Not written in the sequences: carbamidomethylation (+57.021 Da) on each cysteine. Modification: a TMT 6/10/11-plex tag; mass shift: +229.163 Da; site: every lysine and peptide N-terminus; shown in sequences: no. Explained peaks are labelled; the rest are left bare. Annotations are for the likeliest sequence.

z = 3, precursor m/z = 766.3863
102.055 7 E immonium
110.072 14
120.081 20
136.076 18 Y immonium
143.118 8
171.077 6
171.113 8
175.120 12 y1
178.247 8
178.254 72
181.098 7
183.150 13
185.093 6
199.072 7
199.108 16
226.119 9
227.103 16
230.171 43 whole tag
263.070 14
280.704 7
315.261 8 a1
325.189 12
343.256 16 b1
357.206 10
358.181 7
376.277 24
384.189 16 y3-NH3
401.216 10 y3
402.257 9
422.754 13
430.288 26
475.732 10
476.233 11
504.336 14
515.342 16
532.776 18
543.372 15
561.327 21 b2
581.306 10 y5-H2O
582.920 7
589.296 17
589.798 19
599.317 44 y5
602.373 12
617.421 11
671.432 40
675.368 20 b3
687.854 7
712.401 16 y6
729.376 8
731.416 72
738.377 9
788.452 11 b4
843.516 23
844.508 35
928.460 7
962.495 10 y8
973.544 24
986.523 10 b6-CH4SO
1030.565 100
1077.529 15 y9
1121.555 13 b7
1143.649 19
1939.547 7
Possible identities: {"IW(diox)NLM(ox)DAVDSYIPTPER": "90%"}
Mods: dioxidation on W2 and oxidation on M5 | Matched intensity: 27% | Bonds covered: 11 of 16 | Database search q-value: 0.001 | Source protein: Elongation factor Tu (tuf, B8G1W4) | Species: Desulfitobacterium hafniense | Observed mass: 2296.137 Da | Order not fixed by the main ion series: M5-A7, S10-Y11, P13-T14, P15-E16

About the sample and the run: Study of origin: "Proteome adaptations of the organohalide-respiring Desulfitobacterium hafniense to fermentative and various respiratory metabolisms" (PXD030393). Sample origin: Desulfitobacterium hafniense DCB-2. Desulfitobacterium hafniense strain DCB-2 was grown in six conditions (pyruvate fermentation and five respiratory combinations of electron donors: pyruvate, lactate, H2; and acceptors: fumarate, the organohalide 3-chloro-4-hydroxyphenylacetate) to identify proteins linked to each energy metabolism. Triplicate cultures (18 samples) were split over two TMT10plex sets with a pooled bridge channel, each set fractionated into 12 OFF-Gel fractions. Sample details: strain: DCB-2; material: cells; extract: OFF-Gel peptide fraction; fraction: 01. Peptides were produced with trypsin as the protease. Mass spectrometer: Orbitrap Fusion Lumos. Fragmentation method: HCD.